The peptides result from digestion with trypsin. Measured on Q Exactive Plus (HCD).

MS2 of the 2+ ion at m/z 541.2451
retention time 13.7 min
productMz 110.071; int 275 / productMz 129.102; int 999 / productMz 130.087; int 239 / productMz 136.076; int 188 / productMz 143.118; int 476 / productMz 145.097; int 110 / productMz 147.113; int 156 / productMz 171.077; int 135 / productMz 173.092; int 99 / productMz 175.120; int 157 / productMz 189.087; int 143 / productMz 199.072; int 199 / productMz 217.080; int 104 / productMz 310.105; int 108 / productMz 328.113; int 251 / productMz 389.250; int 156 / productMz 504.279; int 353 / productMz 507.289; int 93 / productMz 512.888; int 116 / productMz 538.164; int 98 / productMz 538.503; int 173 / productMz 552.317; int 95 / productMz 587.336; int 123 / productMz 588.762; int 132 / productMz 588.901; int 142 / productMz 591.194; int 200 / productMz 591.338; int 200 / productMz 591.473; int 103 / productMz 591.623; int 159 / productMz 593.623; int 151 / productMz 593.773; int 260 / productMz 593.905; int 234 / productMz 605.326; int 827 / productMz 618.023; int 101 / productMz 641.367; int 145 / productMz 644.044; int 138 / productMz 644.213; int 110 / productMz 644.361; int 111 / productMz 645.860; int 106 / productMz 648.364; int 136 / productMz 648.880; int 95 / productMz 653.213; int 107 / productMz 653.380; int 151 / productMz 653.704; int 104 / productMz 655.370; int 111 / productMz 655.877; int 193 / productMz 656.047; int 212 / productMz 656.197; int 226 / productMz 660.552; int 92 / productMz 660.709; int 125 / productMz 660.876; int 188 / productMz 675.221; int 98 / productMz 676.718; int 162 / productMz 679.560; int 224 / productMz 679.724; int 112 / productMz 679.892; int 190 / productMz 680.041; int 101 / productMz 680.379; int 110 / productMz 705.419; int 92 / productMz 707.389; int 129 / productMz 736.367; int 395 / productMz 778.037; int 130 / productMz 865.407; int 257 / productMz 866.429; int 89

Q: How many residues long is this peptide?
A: Residues: 9.

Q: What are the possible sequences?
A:
1) ESEMTDLTR: very strong, 99%

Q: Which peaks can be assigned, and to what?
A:
175.120: y1
189.087: a2
199.072: b2-H2O
217.080: b2
328.113: b3-H2O
389.250: y3
504.279: y4
605.326: y5
675.221: b6-H2O
736.367: y6
865.407: y7

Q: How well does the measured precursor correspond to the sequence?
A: Referenced to the computed m/z of 541.2451, the error is -0.1 ppm.

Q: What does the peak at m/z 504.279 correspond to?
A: m/z 504.279, ion y4, the last 4 residues (DLTR), charge 1+.

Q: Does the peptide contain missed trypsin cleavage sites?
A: None present.